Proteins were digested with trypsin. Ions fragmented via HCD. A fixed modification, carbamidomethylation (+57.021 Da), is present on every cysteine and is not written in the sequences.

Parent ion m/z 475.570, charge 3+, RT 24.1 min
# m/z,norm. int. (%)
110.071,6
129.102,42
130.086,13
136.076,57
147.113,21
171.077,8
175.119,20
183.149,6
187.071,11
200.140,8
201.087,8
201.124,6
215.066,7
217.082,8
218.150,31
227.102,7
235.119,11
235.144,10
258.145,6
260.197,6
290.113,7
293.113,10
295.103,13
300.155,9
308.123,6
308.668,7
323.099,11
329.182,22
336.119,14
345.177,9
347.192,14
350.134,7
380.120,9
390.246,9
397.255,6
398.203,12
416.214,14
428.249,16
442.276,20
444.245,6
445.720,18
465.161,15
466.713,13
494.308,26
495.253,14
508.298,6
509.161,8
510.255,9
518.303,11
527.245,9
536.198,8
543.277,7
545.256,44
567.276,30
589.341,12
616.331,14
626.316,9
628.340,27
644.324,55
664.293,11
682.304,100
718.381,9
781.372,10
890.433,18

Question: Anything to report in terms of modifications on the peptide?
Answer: Yes. To be listed: deamidation on N8.

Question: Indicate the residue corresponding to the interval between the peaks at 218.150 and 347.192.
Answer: Gap 129.042: glutamate (E), residue mass 129.043.

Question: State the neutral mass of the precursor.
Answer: Mass (neutral) 1423.688 Da, computed as (m/z − 1.00728) × 3.

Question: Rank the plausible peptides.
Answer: TDKAEVVN[+0.9840]GYEAK - firm, 99%

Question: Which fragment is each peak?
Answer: y6 (682.304); imm. Y (136.076); b6 (644.324); b5 (545.256); y1-H2O (129.102); y2 (218.150); y5 (567.276); y3-H2O (329.182); y1 (147.113); KAEV internal (428.249); N[+0.9840]GYE internal (465.161); y3 (347.192); b4 (416.214); N[+0.9840]GY internal (336.119); a6 (616.331); y1-NH3 (130.086); b4-H2O (398.203); y6-H2O (664.293); YE internal (293.113); y7 (781.372); y4 (510.255); AEV internal (300.155); b5-H2O (527.245); b6-H2O (626.316); b3 (345.177); AE internal (201.087); b2 (217.082); y2-H2O (200.140); GYE internal (350.134); y2-NH3 (201.124)

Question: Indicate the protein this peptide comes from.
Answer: Ankyrin repeat domain-containing protein 13A (ANKRD13A, Q8IZ07), residues 255 to 267.

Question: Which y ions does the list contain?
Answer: y1, y2, y3, y4, y5, y6 and y7.

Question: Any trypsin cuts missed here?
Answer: n = 1; after K3.

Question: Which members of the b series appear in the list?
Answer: b2, b3, b4, b5 and b6.